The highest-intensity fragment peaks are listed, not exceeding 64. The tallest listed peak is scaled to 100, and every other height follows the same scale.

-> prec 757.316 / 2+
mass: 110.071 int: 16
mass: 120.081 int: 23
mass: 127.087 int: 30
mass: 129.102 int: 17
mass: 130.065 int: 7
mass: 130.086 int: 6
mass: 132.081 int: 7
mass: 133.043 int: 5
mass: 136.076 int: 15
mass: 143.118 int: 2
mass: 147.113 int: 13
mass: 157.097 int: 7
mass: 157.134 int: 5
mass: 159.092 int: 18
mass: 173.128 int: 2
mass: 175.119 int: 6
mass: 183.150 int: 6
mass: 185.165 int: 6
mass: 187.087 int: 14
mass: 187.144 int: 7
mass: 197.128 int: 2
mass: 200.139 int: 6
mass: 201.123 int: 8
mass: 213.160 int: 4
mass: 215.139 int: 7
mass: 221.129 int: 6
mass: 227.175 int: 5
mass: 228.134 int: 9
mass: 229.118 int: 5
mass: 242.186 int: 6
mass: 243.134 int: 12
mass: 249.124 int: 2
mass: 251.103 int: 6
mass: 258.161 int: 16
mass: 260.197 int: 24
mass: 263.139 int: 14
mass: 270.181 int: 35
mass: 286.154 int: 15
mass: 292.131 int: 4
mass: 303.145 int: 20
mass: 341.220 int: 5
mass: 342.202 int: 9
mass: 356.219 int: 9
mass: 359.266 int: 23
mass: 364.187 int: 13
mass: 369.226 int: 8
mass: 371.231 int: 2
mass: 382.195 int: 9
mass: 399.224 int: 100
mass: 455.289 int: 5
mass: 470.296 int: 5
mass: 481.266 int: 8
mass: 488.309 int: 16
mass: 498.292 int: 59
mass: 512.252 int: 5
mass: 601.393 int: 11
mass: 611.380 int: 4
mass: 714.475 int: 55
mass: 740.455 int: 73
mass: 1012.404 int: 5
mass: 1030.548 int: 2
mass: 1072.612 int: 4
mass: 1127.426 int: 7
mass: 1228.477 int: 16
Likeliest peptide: VWTDGC(+57.02)FDMVHF
Estimated probability: 75%
Precursor neutral mass: 1512.617 Da
Peak identities: {"y(2) +HF": 303.145, "y(8)": 1012.404, "y(9) +D": 1127.426, "y(10) +T": 1228.477, "b(2) +VW": 286.154, "a(2)": 258.161, "imm H": 110.071, "imm F": 120.081, "imm C(cam)": 133.043, "imm W": 159.092}

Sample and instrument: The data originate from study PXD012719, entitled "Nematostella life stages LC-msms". The biological material was derived from Nematostella vectensis. The digest was prepared with trypsin. MS/MS acquired on Q Exactive. The software merged each recognised isotope cluster into one peak at charge 1.